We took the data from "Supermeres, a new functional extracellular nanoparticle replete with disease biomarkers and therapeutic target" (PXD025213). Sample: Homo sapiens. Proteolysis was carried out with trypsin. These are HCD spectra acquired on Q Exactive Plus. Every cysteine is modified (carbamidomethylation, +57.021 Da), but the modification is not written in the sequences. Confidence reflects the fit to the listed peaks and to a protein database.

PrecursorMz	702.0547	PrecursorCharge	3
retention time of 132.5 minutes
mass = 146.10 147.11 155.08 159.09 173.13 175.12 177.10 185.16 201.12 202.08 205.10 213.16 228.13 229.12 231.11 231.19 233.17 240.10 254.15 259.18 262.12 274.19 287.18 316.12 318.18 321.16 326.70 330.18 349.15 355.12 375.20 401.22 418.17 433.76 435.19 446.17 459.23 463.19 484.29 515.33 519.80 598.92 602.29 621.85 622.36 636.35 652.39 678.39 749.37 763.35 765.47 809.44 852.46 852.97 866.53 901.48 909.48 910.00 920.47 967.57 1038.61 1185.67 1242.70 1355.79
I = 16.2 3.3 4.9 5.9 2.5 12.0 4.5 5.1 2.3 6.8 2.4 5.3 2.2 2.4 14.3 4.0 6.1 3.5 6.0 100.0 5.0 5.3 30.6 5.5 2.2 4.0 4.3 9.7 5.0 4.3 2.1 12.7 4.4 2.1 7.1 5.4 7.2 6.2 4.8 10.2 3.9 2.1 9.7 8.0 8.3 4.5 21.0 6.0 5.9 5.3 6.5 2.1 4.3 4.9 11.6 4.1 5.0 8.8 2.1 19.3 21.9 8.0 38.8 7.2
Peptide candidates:
- (+26)-FLNSGGFIGFATTIHQIVR (prob. 0.85)
Modified residues: an acetaldehyde adduct on the N-terminus
Theoretical neutral mass: 2103.1265 Da
Mass error: +7.5 ppm
Intensity explained: 74%
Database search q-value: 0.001
Source protein: Multifunctional procollagen lysine hydroxylase and glycosyltransferase LH3 (PLOD3, O60568)
Position in protein: 163-181
Precursor neutral mass: 2103.142 Da
Matched peaks: 146.10: a1, 175.12: y1, 177.10: int GF-CO, 185.16: int IV-CO, 202.08: int NS, 205.10: int GF, 213.16: int IV, 228.13: int LN, 259.18: a2, 262.12: int GGF, 274.19: y2, 287.18: b2, 316.12: int NSGG, 318.18: y5-NH3 2+, 326.70: y5 2+, 349.15: int SGGF, 375.20: int GGFI, 401.22: b3, 433.76: y7 2+, 484.29: y8 2+, 515.33: y4, 519.80: y9 2+, 602.29: b6, 621.85: y11 2+, 652.39: y5, 678.39: y12 2+, 749.37: b7, 765.47: y6, 852.46: y16 2+, 866.53: y7, 909.48: y17 2+, 967.57: y8, 1038.61: y9, 1185.67: y10, 1242.70: y11, 1355.79: y12